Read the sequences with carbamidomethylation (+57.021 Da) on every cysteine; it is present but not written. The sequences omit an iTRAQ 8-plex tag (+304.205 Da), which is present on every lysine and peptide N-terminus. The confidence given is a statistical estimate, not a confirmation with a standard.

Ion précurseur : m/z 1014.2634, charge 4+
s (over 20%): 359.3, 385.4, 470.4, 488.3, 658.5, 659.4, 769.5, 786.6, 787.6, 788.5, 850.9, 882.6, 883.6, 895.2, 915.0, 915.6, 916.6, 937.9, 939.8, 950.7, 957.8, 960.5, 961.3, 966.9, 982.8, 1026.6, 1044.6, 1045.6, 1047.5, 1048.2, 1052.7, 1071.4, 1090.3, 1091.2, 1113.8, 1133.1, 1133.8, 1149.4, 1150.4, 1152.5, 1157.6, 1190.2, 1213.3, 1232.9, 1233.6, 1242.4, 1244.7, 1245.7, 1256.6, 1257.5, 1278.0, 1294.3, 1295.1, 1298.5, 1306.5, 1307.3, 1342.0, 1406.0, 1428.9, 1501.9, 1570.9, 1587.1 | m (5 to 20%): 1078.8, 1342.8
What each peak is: y3 at 359.3, b5^2 at 385.4, b7^2 or y4-H2O at 470.4, y4 at 488.3, y6 at 658.5, y6 isotope at 659.4, b5 at 769.5, b12^2 at 786.6, y7 at 787.6, y7 isotope at 788.5, b13^2 at 850.9, b6 at 882.6, b6 isotope at 883.6, b21^3 at 895.2, b14^2 at 915.0, y8 at 915.6, y8 isotope at 916.6, b22^3 at 937.9, b7 at 939.8, b15^2 at 950.7, y16^2 at 957.8, y9-H2O at 1026.6, y9 at 1044.6, y9 isotope at 1045.6, b25^3 at 1047.5, b8 at 1052.7, b17^2 at 1071.4, y19^2 at 1113.8, b27^3 at 1133.1, b18^2 at 1149.4, y10 at 1157.6, b19^2 at 1213.3, b30^3 at 1232.9, y21^2 at 1242.4, y11 at 1244.7, y11 isotope at 1245.7, b31^3 at 1256.6, b20^2 at 1278.0, b32^3 at 1294.3, y22^2 at 1306.5, b21^2 at 1342.0, b22^2 at 1406.0, y25^2 at 1501.9, y27^2 at 1587.1
Best match: GHQAALGLM[Oxidation]DEQEQAQLRQEQQSLEQEGLEALR
Est. probability: 99%
Modifications: oxidation on M9
Elemental formula: C161[13C]7H277N52[15N]O61S
Monoisotopic mass: 4053.0128 Da
Intensity explained: 71%
Backbone bonds with an ion: 24 of 32
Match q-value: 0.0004
Precursor neutral mass: 4053.024 Da
Order taken from the database: G1-A5, M9-E11, Q16-L17, G28-L29

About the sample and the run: Origin (species): Rattus rattus. Peptides were produced with trypsin as the protease. Fragmentation was carried out by CID, with LTQ Orbitrap Velos as the instrument. Low-resolution MS/MS; allow 0.5 m/z on fragment masses.